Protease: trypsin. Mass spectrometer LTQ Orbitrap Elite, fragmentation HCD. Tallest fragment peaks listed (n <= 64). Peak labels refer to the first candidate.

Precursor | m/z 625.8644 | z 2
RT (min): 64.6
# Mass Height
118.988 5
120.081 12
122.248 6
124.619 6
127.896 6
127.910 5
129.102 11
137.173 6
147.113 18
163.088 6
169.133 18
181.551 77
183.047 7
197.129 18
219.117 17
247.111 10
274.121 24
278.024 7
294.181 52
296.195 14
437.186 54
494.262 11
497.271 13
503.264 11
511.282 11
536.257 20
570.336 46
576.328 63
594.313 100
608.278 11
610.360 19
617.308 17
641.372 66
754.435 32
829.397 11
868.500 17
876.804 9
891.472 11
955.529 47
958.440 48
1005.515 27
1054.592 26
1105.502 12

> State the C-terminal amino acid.
R (arginine).

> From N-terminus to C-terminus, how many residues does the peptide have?
Number of residues: 13.

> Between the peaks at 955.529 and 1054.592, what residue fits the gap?
They sit 99.063 apart, and that matches valine (V) (residue mass 99.068).

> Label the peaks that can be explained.
m/z 169.133: a(2)+
m/z 197.129: b(2)+
m/z 296.195: b(3)+
m/z 497.271: b(5)+
m/z 570.336: y(6)+
m/z 576.328: y(12)++
m/z 610.360: b(6)+
m/z 641.372: y(7)+
m/z 868.500: y(9)+
m/z 955.529: y(10)+
m/z 1054.592: y(11)+

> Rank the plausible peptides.
VPVSNIAPAAVGR
Match probability: 99%